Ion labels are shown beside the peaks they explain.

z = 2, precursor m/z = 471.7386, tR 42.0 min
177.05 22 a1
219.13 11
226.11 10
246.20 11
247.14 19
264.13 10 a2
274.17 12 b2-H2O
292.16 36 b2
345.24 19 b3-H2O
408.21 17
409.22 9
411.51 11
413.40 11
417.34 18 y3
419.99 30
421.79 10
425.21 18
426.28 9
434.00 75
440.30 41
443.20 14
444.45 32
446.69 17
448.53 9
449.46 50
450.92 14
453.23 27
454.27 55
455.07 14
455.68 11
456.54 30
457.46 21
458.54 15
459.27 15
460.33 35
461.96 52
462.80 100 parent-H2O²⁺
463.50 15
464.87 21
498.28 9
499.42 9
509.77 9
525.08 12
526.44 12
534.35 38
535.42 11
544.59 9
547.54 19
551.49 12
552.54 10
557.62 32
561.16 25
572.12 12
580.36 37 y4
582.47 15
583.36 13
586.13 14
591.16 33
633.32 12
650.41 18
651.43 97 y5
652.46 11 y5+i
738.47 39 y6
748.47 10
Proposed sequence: [Carbamidomethyl]-FSAYLER (65%) or something else (35%)
Precursor neutral mass: 941.463 Da

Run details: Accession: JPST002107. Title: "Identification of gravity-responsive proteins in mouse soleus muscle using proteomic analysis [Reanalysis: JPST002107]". The specimen is from Mus musculus. Soleus muscle proteins, apparently split into soluble and insoluble fractions, tryptic digestion, LC-MS/MS data-dependent acquisition on LTQ Orbitrap Elite; Mascot search against UniProt, 1% FDR; label-free quantification in Progenesis. Digestion protease: trypsin. The peptide ions were fragmented by CID; the mass spectrometer was LTQ Orbitrap Elite. MS2 resolution: low (0.5 m/z tolerance).